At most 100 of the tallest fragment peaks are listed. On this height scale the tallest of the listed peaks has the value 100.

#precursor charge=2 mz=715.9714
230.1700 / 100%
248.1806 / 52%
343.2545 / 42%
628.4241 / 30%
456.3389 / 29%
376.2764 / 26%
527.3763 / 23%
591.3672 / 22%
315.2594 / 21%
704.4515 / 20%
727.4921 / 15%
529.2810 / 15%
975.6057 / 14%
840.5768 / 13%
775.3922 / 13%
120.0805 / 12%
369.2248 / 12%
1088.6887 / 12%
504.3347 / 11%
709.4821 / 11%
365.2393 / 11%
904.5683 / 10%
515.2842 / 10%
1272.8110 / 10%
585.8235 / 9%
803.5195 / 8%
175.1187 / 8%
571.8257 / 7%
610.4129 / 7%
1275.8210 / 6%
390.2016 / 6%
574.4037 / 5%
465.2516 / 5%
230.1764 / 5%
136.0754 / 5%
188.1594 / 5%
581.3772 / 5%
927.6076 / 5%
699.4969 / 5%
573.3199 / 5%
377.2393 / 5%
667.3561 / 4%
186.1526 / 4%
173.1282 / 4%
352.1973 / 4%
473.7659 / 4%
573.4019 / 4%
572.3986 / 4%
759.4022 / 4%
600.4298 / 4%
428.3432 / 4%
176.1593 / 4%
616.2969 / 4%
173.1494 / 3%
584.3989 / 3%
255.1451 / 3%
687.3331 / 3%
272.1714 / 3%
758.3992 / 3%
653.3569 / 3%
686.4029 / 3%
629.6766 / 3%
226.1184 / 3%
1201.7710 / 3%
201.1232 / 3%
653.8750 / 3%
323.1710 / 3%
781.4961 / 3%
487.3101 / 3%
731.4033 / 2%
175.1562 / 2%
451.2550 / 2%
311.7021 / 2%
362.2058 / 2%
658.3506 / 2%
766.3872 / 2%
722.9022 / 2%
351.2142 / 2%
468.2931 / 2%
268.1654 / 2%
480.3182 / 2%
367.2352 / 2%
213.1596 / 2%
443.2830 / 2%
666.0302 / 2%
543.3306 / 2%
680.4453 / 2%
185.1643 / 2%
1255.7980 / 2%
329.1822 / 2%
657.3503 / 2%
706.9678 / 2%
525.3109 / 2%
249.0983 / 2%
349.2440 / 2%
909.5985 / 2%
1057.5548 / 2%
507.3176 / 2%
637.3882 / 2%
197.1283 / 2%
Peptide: [+229.1629]-LLATVLSQK[+229.1629]
Confidence: 99%
Modified residues: a TMT 6/10/11-plex tag on the N-terminus and a TMT 6/10/11-plex tag on K9; Elemental formula: C60[13C]8H121N13[15N]2O17; Calculated monoisotopic mass: 1429.9274 Da; Bond coverage: 8 of 8; Source protein: Caskin-1 (Caskin1, Q8VHK2); Location: 414-422; Residues whose order the peaks leave open: none
Labelled peaks:
- 173.1282: int(TV-CO)
- 185.1643: int(VL-CO)
- 201.1232: int(TV)
- 213.1596: int(VL)
- 230.1700: whole tag
- 315.2594: a1
- 329.1822: int(LSQ)
- 343.2545: b1
- 376.2764: y1
- 428.3432: a2
- 456.3389: b2
- 487.3101: y2-NH3
- 504.3347: y2
- 527.3763: b3
- 591.3672: y3
- 600.4298: a4
- 610.4129: b4-H2O
- 628.4241: b4
- 699.4969: a5
- 704.4515: y4
- 706.9678: prec-H2O(2+)
- 709.4821: b5-H2O
- 727.4921: b5
- 803.5195: y5
- 840.5768: b6
- 904.5683: y6
- 909.5985: b7-H2O
- 927.6076: b7
- 975.6057: y7
- 1088.6887: y8

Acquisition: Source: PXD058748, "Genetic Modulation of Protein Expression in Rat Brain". Sampled organism(s): Rattus norvegicus. The sample: material: whole brain. Digestion was done with trypsin. MS/MS on Orbitrap Fusion, fragmentation by HCD.